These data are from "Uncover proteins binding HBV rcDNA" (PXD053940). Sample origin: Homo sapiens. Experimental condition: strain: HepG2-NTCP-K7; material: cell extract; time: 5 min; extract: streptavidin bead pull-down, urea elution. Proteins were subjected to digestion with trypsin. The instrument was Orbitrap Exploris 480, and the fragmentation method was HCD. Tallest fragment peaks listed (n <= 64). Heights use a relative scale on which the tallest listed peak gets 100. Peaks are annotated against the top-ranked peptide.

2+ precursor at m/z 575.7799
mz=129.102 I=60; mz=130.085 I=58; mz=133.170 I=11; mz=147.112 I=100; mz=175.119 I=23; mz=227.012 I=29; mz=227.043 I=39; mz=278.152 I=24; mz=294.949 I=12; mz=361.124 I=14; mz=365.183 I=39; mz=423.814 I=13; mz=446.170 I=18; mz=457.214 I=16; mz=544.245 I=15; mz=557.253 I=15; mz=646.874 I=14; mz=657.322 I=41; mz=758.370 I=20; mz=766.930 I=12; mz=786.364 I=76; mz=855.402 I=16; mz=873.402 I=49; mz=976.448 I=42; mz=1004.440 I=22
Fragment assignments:
- 129.102: y1-H2O
- 130.085: y1-NH3
- 147.112: y1
- 278.152: y2
- 365.183: y3
- 457.214: b3
- 544.245: b4
- 657.322: b5
- 758.370: a6
- 786.364: b6
- 873.402: b7
- 976.448: a8
- 1004.440: b8
Proposed sequence: [+57.0215]-RQDSLESMK
Estimated confidence: favoured
Neutral mass: 1149.545 Da